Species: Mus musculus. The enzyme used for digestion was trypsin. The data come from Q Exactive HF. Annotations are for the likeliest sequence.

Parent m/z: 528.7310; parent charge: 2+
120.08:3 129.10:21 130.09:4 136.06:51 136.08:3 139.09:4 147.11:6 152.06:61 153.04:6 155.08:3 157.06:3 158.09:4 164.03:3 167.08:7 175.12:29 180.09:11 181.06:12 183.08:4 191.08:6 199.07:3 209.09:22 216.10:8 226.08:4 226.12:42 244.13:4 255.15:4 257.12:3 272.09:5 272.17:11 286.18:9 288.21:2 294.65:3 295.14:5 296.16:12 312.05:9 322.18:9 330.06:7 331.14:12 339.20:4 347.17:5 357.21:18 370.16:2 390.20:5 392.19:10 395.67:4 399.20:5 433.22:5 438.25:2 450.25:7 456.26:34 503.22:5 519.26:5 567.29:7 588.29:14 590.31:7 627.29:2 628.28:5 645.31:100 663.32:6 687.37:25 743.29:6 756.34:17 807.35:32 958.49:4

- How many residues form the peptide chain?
  Length: 9 residues.

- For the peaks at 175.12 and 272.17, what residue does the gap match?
  A difference of 97.05 is observed; it matches proline (P), residue mass 97.05.

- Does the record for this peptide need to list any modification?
  Yes, the following: cyclisation to pyroglutamate on the N-terminus and phosphorylation on S3.

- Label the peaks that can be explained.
  * 175.12 = y1
* 272.17 = y2
* 456.26 = y4
* 209.09 = b2
* 158.09 = y1-NH3
* 255.15 = y2-NH3
* 438.25 = y4-H2O
* 567.29 = y5-NH3
* 191.08 = b2-H2O
* 503.22 = b5-H3PO4

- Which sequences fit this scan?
  1) [Gln->pyro-Glu]-QPS[Phospho]PQPSPR	99%

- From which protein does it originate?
  Serine/arginine repetitive matrix protein 2 (Srrm2, Q8BTI8), residues 2654 to 2662.

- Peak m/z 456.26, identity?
  The ion observed at m/z 456.26 is y4. It represents the last 4 residues (PSPR), charge 1+.

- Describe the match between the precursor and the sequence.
  Since the calculated m/z is 528.7291, the error works out to +3.5 ppm.

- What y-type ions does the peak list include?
  y1, y2 and y4.